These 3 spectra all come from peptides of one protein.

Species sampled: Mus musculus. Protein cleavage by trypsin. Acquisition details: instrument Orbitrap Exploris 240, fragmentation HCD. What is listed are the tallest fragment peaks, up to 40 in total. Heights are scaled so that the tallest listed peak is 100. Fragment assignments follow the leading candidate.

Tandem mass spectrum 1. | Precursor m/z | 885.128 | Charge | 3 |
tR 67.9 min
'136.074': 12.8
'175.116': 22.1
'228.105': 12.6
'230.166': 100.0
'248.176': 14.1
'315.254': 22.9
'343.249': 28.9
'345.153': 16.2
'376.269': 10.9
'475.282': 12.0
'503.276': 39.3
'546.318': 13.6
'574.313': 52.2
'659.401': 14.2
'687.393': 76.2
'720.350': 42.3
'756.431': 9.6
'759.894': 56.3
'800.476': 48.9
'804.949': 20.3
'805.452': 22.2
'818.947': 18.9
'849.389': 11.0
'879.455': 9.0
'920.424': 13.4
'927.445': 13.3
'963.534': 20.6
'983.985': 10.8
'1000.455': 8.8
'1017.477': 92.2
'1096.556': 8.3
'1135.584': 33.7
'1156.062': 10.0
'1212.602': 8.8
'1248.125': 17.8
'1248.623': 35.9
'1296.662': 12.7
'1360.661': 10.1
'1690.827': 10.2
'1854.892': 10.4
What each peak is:
175.116	y1 +R
720.350	y8
849.389	y9 +E
920.424	y10 +A
1017.477	y11 +P
759.894	y14 2+ +SGK[TMT6plex]
1690.827	y16 +GD
927.445	y17 2+ +Y
983.985	y18 2+ +L
1156.062	y21 2+ +C[Carbamidomethyl]AL
343.249	b1 +[TMT6plex]-L
503.276	b2 +C[Carbamidomethyl]
574.313	b3 +A
687.393	b4 +L
800.476	b5 +L
963.534	b6 +Y
1135.584	b8 +GD
818.947	b11 2+ +SGK[TMT6plex]
1096.556	b18 2+
1000.455	y11-NH3
315.254	a1
475.282	a2
546.318	a3
659.401	a4
879.455	precursor-NH3 3+
345.153	internal-C[Carbamidomethyl]AL
136.074	Imm-Y
230.166	intact tag
Leading candidate: [TMT6plex]-LC[Carbamidomethyl]ALLYGDSGK[TMT6plex]PAEGGGSVTSR
Conf.: 99%

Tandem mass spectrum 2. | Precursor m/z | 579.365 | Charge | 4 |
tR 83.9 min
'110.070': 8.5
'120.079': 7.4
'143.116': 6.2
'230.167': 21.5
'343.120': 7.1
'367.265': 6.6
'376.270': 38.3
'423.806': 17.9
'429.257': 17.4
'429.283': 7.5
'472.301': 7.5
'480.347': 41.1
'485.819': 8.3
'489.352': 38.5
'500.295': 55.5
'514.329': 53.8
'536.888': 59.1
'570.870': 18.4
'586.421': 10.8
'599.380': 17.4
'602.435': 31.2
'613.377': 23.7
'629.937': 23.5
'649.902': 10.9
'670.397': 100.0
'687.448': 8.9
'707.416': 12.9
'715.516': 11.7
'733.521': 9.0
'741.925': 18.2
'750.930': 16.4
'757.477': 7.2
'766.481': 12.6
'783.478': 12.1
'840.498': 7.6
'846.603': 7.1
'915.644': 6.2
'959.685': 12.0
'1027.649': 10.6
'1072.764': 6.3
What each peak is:
376.270	y1 +K[TMT6plex]
489.352	y2 +I
602.435	y3 +L
715.516	y4 +I
485.819	b6 2+
1027.649	b7 +G
514.329	b7 2+
570.870	b8 2+ +I
599.380	b9 2+ +G
649.902	b10 2+ +T
707.416	b11 2+ +D
750.930	b12 2+ +S
741.925	b12-H2O 2+
230.167	intact tag
Leading candidate: [TMT6plex]-K[TMT6plex]GAAALGIGTDSVILIK[TMT6plex]
Conf.: 99%

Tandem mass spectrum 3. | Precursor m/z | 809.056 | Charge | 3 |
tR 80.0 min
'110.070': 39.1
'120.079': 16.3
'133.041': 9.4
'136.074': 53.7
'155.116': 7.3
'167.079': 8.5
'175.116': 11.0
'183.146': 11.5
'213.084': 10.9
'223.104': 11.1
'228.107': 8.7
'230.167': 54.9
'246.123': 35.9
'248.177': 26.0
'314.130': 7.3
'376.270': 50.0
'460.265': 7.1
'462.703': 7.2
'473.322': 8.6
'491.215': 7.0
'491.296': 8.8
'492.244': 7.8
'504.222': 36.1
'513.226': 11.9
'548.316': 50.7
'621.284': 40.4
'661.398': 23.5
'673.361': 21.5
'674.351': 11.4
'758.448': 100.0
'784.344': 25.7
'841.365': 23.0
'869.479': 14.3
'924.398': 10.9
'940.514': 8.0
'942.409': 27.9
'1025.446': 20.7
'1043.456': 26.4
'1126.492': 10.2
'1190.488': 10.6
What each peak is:
376.270	y1 +K[TMT6plex]
491.296	y2 +D
548.316	y3 +G
661.398	y4 +L
758.448	y5 +P
492.244	b2 +[TMT6plex]-MM
621.284	b3 +E
784.344	b4 +Y
841.365	b5 +G
942.409	b6 +T
1043.456	b7 +T
1190.488	b8 +M[Oxidation]
869.479	y6-NH3
924.398	b6-H2O
1025.446	b7-H2O
1126.492	b8-CH4SO
136.074	Imm-Y
230.167	intact tag
Leading candidate: [TMT6plex]-MMEYGTTM[Oxidation]VSYQPLGDK[TMT6plex]
Conf.: 99%

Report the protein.
Glutamate decarboxylase 2 (Gad2, P48320).

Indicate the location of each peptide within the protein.
LCALLYGDSGKPAEGGGSVTSR (44-65), KGAAALGIGTDSVILIK (287-303), MMEYGTTMVSYQPLGDK (537-553).

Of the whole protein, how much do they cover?
56 of the 585 residues, or 10%.